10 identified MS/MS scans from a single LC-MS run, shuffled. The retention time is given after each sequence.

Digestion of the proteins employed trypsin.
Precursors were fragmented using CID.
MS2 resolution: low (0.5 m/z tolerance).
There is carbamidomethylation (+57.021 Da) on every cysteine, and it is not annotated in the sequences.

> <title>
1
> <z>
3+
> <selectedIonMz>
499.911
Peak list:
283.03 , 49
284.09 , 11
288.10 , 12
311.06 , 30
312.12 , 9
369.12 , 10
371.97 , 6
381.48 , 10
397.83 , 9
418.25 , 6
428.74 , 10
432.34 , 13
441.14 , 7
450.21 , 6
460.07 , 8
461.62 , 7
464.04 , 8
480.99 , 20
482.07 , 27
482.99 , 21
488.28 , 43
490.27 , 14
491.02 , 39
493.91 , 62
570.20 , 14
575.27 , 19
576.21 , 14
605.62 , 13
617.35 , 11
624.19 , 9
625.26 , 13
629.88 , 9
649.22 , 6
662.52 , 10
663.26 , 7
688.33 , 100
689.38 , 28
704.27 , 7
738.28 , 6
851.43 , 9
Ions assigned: 288.10 [y2] | 488.28 [y4] | 617.35 [y5] | 704.27 [y6] | 381.48 [y7 2+] | 369.12 [b6 2+] | 397.83 [b7 2+] | 441.14 [b8 2+] | 570.20 [b10 2+] | 605.62 [b11 2+] | 662.52 [b12 2+] | 432.34 [b8-H2O 2+] | 624.19 [b5 or y11 2+] | 493.91 [prec-H2O 3+]
Assignment: HIEEDLGSEEALR - 0.99
RT: 37.6 min

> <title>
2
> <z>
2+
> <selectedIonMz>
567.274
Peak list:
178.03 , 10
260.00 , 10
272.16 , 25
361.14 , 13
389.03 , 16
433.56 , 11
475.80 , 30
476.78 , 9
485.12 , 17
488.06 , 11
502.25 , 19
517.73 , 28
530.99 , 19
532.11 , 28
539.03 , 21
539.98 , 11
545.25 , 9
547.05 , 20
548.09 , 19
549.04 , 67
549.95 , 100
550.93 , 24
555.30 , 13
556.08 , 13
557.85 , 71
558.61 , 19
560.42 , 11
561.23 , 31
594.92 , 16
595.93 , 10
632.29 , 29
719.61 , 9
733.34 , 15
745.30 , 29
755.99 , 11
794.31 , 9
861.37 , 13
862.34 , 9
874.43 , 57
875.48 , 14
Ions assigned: 561.23 [y4] | 632.29 [y5] | 745.30 [y6] | 874.43 [y7] | 517.73 [y8 2+] | 260.00 [b2] | 389.03 [b3] | 502.25 [b4] | 555.30 [b5-H2O] | 545.25 [a5] | 361.14 [y2 or a3] | 557.85 [prec-H2O 2+] | 875.48 [y7 isotope]
Assignment: VCELAAEWR - 0.99
RT: 45.3 min

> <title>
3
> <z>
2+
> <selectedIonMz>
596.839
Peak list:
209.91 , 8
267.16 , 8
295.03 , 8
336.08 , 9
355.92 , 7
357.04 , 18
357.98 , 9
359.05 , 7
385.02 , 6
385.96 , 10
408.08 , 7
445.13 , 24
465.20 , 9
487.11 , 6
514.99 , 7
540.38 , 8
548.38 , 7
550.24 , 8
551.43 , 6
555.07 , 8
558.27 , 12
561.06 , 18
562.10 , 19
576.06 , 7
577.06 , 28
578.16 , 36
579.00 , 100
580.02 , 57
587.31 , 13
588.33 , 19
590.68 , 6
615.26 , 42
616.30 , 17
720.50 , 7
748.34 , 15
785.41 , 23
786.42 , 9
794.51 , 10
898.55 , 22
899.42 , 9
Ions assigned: 445.13 [y5] | 558.27 [y6] | 615.26 [y7] | 785.41 [y9] | 898.55 [y10] | 295.03 [b2] | 408.08 [b3] | 465.20 [b4] | 578.16 [b5] | 748.34 [b7] | 540.38 [y6-H2O] | 267.16 [a2] | 550.24 [a5] | 616.30 [y7 isotope] | 786.42 [y9 isotope] | 899.42 [y10 isotope]
Assignment: FFLGIGLPGSGK - 0.99
RT: 71.6 min

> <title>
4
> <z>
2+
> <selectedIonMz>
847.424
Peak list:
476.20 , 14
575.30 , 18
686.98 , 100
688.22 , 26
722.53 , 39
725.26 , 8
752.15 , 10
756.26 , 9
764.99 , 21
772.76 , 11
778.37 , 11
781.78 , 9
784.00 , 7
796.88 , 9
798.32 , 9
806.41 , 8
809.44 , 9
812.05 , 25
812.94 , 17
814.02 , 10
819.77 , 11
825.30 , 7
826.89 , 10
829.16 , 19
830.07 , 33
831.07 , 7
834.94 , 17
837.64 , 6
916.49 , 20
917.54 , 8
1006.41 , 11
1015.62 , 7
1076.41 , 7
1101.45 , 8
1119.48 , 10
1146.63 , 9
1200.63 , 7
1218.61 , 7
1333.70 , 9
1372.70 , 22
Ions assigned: 476.20 [y4] | 575.30 [y5] | 916.49 [y8] | 1015.62 [y9] | 1146.63 [y10] | 1372.70 [y12] | 686.98 [y12 2+] | 722.53 [y13 2+] | 778.37 [b7] | 1006.41 [b9] | 1119.48 [b10] | 1218.61 [b11] | 1333.70 [b12] | 1101.45 [b10-H2O] | 1200.63 [b11-H2O] | 917.54 [y8 isotope]
Assignment: SYAPEMVEVLVDSVR - 0.99
RT: 82.2 min

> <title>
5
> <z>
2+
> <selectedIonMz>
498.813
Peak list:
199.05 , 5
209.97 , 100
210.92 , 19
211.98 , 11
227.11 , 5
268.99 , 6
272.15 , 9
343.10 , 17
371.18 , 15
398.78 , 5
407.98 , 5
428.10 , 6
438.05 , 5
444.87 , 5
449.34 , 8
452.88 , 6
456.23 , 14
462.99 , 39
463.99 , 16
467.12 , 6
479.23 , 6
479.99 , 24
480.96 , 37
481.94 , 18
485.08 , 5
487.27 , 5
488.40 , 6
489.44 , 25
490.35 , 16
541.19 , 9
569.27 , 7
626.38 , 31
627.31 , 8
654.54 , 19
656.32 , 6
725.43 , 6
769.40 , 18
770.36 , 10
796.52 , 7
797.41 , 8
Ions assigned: 343.10 [y3] | 456.23 [y4] | 569.27 [y5] | 626.38 [y6] | 725.43 [y7] | 796.52 [y8] | 398.78 [y8 2+] | 272.15 [b3] | 371.18 [b4] | 428.10 [b5] | 541.19 [b6] | 654.54 [b7] | 627.31 [y6 isotope]
Assignment: SLAVGIIPAR - 0.99
RT: 48.7 min

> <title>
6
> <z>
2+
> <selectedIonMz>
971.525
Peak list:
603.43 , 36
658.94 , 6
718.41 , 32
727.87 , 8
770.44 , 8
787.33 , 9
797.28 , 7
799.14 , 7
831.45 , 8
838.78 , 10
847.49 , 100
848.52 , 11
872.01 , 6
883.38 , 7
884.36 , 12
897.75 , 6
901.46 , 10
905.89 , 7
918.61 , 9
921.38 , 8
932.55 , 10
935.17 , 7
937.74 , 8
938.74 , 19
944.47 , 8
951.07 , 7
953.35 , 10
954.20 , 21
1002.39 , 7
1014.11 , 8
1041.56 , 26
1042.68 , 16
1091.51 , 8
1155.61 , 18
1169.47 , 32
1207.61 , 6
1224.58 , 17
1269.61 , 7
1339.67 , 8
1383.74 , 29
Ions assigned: 603.43 [y5] | 718.41 [y6] | 831.45 [y7] | 944.47 [y8] | 1041.56 [y9] | 1155.61 [y10] | 1383.74 [y12] | 799.14 [y14 2+] | 847.49 [y15 2+] | 787.33 [b7] | 901.46 [b8] | 1224.58 [b11] | 1339.67 [b12] | 770.44 [b7-NH3] | 883.38 [b8-H2O] | 884.36 [b8-NH3] | 1207.61 [b11-NH3] | 1042.68 [y9 isotope]
Assignment: FTPNVDLNPLIDPLFAR - 0.99
RT: 87.5 min

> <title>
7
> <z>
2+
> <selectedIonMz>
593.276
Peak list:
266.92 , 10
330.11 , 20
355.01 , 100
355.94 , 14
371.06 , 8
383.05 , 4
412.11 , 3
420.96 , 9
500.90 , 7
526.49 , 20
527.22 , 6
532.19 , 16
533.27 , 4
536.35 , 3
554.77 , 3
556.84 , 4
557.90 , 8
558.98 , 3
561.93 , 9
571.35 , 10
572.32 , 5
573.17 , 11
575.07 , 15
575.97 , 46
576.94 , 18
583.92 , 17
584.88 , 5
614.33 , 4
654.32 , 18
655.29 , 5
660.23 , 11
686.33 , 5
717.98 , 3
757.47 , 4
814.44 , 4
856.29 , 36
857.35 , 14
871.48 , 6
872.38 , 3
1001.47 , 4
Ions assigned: 654.32 [y6] | 532.19 [b5] | 660.23 [b6] | 383.05 [b4-H2O] | 330.11 [b3 or y3] | 856.29 [y8 or b8] | 533.27 [b5 isotope] | 655.29 [y6 isotope]
Assignment: EAEAMQPVPVD - 0.98
RT: 46.5 min

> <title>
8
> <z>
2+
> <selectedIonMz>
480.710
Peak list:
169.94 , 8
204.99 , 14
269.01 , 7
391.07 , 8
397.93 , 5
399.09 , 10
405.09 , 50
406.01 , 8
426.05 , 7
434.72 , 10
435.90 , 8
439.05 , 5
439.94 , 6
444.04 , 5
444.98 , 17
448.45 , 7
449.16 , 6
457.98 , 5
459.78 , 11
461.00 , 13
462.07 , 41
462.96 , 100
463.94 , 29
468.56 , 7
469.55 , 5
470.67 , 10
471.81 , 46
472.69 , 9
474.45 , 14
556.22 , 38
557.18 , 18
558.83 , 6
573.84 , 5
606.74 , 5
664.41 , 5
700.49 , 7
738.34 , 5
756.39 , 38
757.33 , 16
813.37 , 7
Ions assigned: 405.09 [y4] | 556.22 [b5] | 391.07 [b4-H2O] | 204.99 [y2 or b2] | 756.39 [y7 or b7] | 471.81 [prec-H2O 2+] | 406.01 [y4 isotope] | 557.18 [b5 isotope]
Assignment: FGFGM[Oxidation]TVGE - 0.90
RT: 68.3 min

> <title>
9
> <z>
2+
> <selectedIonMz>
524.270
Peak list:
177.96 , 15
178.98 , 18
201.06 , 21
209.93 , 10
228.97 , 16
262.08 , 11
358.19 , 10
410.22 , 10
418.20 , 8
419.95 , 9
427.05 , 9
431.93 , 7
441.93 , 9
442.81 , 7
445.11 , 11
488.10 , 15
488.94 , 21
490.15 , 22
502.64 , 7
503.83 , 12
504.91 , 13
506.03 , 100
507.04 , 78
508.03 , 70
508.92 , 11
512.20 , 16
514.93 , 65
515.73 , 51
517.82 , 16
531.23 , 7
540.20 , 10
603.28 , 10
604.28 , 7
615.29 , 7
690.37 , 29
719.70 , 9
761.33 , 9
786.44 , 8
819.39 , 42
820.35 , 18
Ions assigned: 262.08 [y2] | 490.15 [y4] | 603.28 [y5] | 690.37 [y6] | 819.39 [y7] | 410.22 [y7 2+] | 228.97 [b2] | 358.19 [b3] | 445.11 [b4] | 786.44 [b7] | 427.05 [b4-H2O] | 540.20 [b5-H2O] | 201.06 [a2] | 514.93 [prec-H2O 2+] | 820.35 [y7 isotope]
Assignment: DIESLDLSR - 0.99
RT: 49.5 min

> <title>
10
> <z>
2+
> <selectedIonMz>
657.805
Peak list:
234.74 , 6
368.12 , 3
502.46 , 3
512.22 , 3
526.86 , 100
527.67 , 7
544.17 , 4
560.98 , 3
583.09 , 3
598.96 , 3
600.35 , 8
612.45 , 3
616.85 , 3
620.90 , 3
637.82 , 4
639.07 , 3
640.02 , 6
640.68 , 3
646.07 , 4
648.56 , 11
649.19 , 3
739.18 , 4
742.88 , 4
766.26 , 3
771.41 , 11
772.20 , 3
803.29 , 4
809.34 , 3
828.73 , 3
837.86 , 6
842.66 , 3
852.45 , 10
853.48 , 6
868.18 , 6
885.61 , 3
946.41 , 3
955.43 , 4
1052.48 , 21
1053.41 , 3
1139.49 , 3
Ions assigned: 771.41 [y6] | 955.43 [y8] | 1052.48 [y9] | 526.86 [y9 2+] | 600.35 [y10 2+] | 544.17 [b5] | 648.56 [prec-H2O 2+]
Assignment: DFPLACYSVDK - 0.99
RT: 58.9 min